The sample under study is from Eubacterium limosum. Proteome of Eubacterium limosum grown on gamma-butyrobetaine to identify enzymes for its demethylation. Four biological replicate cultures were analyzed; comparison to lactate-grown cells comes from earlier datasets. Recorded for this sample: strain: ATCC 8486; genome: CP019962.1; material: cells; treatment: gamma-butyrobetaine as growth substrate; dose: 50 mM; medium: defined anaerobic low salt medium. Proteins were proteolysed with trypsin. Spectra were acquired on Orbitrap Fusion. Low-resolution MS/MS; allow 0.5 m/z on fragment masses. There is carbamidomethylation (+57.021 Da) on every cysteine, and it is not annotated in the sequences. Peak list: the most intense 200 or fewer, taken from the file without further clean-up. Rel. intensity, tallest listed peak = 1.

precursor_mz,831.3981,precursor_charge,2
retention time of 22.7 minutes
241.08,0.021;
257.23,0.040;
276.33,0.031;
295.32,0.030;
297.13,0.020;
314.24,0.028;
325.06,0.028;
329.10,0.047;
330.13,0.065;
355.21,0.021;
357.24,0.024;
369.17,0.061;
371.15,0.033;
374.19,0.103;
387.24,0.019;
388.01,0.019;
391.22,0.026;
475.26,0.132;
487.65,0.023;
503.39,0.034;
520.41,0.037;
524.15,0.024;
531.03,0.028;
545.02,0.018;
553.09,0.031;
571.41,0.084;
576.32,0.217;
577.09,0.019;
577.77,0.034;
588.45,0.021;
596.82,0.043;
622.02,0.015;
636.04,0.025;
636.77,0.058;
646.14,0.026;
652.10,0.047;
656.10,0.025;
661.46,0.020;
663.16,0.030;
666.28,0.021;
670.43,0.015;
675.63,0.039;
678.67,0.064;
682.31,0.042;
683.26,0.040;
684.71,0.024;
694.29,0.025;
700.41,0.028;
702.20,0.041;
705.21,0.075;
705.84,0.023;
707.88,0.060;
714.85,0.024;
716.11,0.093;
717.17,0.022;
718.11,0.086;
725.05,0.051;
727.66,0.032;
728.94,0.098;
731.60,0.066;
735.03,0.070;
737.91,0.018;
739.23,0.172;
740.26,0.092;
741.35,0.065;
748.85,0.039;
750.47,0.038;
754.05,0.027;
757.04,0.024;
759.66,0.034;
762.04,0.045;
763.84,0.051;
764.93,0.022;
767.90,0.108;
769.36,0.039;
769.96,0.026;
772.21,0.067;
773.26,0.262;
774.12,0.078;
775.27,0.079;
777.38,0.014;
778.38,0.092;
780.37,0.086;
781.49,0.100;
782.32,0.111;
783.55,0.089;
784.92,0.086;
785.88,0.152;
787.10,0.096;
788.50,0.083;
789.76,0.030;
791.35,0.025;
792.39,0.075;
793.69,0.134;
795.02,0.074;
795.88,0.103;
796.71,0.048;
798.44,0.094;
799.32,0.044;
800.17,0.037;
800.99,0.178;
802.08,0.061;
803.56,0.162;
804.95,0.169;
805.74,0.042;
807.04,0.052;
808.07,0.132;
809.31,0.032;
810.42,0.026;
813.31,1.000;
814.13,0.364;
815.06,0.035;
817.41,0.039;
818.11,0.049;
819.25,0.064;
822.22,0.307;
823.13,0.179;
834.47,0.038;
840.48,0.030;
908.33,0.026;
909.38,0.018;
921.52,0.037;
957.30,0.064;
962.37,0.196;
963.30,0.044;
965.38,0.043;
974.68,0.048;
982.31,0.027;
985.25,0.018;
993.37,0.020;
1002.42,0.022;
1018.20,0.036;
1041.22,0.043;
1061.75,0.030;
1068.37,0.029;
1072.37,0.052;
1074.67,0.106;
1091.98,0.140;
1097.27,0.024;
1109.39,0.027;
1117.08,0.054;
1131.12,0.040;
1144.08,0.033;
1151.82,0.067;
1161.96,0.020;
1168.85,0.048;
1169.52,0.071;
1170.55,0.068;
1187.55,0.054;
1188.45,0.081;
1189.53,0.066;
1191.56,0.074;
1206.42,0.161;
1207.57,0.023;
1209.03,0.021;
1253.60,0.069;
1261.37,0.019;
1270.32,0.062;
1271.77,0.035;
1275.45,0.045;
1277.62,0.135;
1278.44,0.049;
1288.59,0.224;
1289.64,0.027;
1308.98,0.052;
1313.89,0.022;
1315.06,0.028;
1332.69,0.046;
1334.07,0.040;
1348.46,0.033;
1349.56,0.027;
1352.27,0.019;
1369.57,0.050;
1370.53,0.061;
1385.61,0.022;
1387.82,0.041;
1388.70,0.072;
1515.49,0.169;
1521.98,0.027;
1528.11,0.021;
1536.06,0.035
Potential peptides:
1) ALEAADEEQETTVQK, probability 0.99
Mods: none | Formula: C68H112N18O30 | Monoisotopic mass: 1660.7792 Da | Mass error: +1.5 ppm | Share of listed intensity explained: 23% | Backbone bonds with an ion: 12 of 14 | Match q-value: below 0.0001 | From protein: Tryptophan-rich sensory protein (B2M23_18125, A0AAC9W4H7) | Location: 71-85 | Neutral mass: 1660.782 Da | Order not shown by the fragments: E8-Q9, V13-Q14
Fragment assignments:
* 374.19 = y3
* 475.26 = y4
* 576.32 = y5
* 705.21 = y6
* 962.37 = y8
* 1206.42 = y10
* 1277.62 = y11
* 739.23 = y13^2
* 795.88 = y14^2
* 314.24 = b3
* 571.41 = b6
* 700.41 = b7
* 957.30 = b9
* 1187.55 = b11
* 1288.59 = b12
* 1515.49 = b14
* 1188.45 = y10-18
* 682.31 = b7-18
* 1068.37 = b10-18
* 1169.52 = b11-18
* 1369.57 = b13-18
* 1370.53 = b13-17
* 822.22 = parent-18^2
* 963.30 = y8+i
* 1207.57 = y10+i
* 1278.44 = y11+i
* 1289.64 = b12+i